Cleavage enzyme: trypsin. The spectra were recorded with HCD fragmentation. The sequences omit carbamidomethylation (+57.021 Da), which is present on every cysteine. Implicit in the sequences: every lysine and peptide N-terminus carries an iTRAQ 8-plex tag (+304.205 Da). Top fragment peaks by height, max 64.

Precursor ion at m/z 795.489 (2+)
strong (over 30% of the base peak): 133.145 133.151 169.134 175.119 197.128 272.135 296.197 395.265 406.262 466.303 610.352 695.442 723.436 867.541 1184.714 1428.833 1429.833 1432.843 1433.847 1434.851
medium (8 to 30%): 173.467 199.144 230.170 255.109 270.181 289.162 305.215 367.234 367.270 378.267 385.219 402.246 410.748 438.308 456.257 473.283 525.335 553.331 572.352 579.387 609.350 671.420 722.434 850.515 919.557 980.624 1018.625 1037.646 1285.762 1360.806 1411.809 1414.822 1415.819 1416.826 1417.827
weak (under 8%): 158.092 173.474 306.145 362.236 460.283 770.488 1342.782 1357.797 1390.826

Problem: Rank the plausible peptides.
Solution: TFGIPVVVAINR
Posterior probability: 99%
Lower-ranked matches: nothing close

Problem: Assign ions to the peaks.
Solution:
- b4+, 723.436
- y8+, 867.541
- b3+, 610.352
- internal PVV, 296.197
- y1+, 175.119
- internal PVVVA, 466.303
- internal PVVV, 395.265
- a4+, 695.442
- b1+, 406.262
- y2-NH3+, 272.135
- y11+, 1184.714
- b6+, 919.557
- y4+, 473.283
- y10+, 1037.646
- y8-NH3+, 850.515
- internal PVVVAI, 579.387
- internal GIPV, 367.234
- b2+, 553.331
- whole tag, 305.215
- y5+, 572.352
- y2+, 289.162
- y6+, 671.420
- b7+, 1018.625
- internal VVA, 270.181
- a1+, 378.267
- y3+, 402.246
- y4-NH3+, 456.257
- y9+, 980.624
- y3-NH3+, 385.219
- a2+, 525.335
- y1-NH3+, 158.092
- y7+, 770.488

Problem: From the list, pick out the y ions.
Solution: y1, y2, y3, y4, y5, y6, y7, y8, y9, y10 and y11.

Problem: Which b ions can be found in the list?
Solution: b1, b2, b3, b4, b6 and b7.

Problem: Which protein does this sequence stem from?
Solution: C-1-tetrahydrofolate synthase, mitochondrial (MIS1, P09440), residues 788 to 799.